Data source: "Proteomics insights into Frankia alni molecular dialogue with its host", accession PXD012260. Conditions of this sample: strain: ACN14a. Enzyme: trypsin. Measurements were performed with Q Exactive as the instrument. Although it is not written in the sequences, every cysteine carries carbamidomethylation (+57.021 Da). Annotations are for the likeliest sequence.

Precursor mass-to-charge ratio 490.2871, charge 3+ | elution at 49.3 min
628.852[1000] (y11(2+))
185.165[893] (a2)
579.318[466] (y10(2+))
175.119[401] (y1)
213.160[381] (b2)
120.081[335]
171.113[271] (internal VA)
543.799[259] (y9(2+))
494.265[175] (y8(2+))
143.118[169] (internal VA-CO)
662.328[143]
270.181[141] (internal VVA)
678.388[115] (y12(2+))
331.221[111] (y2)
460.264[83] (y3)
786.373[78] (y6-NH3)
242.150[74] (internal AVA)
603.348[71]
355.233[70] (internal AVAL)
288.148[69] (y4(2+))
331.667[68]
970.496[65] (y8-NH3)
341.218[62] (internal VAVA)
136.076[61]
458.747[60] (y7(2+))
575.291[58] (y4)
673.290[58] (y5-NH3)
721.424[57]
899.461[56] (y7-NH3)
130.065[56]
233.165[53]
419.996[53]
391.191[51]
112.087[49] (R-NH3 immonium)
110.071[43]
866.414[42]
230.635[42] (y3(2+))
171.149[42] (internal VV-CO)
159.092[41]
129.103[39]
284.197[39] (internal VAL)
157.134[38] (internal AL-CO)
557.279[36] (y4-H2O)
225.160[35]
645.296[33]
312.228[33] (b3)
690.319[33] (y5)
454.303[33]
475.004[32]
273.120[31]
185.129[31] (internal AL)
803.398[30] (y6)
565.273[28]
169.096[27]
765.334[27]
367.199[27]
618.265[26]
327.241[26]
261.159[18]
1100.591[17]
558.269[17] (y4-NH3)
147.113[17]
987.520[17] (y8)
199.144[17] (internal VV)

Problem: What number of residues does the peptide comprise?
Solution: 13 amino acid residues.

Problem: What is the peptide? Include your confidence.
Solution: {"LVVAVALLDDERR": "99%"}

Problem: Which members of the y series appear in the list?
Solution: y1, y2, y3, y4, y5, y6, y7, y8, y9, y10, y11 and y12.

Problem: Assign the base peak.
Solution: m/z 628.852 is assigned as y11(2+), that is, the last 11 residues (VAVALLDDERR), charge 2+.